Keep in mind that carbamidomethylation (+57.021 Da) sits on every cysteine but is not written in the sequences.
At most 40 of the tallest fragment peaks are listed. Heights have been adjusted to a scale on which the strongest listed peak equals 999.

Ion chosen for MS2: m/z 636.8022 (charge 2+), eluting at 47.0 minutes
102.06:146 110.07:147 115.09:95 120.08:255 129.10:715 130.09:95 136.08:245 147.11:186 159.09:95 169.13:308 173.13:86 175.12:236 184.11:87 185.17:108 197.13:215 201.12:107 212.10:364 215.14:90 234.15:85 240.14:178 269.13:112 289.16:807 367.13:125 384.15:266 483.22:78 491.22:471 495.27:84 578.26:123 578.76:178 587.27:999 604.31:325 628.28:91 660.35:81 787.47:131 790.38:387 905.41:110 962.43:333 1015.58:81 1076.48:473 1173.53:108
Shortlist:
1. VPNGDWISDNR: very strong
Formula: C54H81N17O19
Calculated monoisotopic mass: 1271.5895 Da
Precursor mass error: +0.3 ppm
Bonds covered: 9 of 10
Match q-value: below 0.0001
Source protein: D-3-phosphoglycerate dehydrogenase (PDGH, D7FLK7)
Position in protein: 742-752
Organism: Ectocarpus siliculosus
Residues the ladder does not order: S8-D9
Peak identities:
102.06 146 unknown
110.07 147 unknown
115.09 95 unknown
120.08 255 unknown
129.10 715 unknown
130.09 95 unknown
136.08 245 unknown
147.11 186 unknown
159.09 95 W immonium
169.13 308 a2
173.13 86 int. IS-CO
175.12 236 y1
184.11 87 int. PN-CO
185.17 108 unknown
197.13 215 b2
201.12 107 int. IS
212.10 364 int. PN
215.14 90 unknown
234.15 85 unknown
240.14 178 unknown
269.13 112 int. PNG
289.16 807 y2
367.13 125 unknown
384.15 266 int. PNGD
483.22 78 b5
491.22 471 y4
495.27 84 unknown
578.26 123 y10-H2O++
578.76 178 y10-NH3++
587.27 999 y10++
604.31 325 y5
628.28 91 unknown
660.35 81 unknown
787.47 131 unknown
790.38 387 y6
905.41 110 y7
962.43 333 y8
1015.58 81 unknown
1076.48 473 y9
1173.53 108 y10

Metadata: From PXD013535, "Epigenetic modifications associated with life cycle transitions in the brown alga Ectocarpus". Organism: Ectocarpus siliculosus. Sample details: strain: Ec32; material: histones from isolated nuclei; extract: acid-extracted histones, SDS-PAGE gel band, protease digest. Protease for the digest: trypsin. Instrument: Q Exactive HF-X, HCD.